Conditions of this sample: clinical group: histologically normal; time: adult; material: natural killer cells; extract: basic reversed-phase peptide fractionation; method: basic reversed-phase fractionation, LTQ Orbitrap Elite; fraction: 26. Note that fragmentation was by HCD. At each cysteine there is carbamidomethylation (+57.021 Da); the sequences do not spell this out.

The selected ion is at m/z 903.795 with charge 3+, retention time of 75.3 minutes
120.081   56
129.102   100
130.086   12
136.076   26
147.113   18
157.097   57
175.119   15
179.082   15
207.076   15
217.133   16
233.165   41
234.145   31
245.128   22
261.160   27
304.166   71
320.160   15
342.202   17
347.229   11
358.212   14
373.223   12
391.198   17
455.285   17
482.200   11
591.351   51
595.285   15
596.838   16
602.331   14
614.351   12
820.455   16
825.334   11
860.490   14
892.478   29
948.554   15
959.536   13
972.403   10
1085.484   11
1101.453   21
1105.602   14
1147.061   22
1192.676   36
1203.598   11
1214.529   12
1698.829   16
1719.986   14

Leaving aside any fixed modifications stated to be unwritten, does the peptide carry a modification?
Yes - carbamylation on the N-terminus.

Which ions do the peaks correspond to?
147.113 → y_1 +K
234.145 → y_2 +S
347.229 → y_3 +I
591.351 → y_5 +PF
820.455 → y_7 +TQ
948.554 → y_8 +K
1192.676 → y_10 +PF
596.838 → y_10(2+)
1698.829 → y_14
1147.061 → y_20(2+)
1203.598 → y_21(2+) +I
157.097 → b_1 +[+43.0058]-I
304.166 → b_2 +F
130.086 → y_1-NH3
129.102 → a_1
217.133 → internal-PF-CO
233.165 → internal-FI-CO
245.128 → internal-PF
261.160 → internal-FI
358.212 → internal-PFI
373.223 → internal-PFK
602.331 → internal-PFKTQ
120.081 → F immonium

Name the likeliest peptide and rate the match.
#1 [+43.0058]-IFIGTGEHIDDFEPFKTQPFISK | 0.99